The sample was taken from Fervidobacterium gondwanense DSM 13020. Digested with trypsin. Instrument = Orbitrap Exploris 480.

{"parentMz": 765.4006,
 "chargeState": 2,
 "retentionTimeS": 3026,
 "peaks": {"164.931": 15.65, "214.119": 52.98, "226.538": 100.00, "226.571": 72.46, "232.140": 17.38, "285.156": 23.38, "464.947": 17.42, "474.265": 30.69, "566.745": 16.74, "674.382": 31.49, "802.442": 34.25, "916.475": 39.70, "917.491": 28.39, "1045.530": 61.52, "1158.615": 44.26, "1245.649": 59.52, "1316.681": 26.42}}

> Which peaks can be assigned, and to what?
232.140	y2 +GR
474.265	y4 +EI
674.382	y6 +SI
802.442	y7 +Q
916.475	y8 +N
1045.530	y9 +E
1158.615	y10 +L
1245.649	y11 +S
1316.681	y12 +A
214.119	b2 +VN
285.156	b3 +A

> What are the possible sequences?
VNASLENQSIEIGR (firm, 99%)

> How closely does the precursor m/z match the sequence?
Computed m/z 765.3995, giving +1.4 ppm error.

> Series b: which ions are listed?
b2 and b3.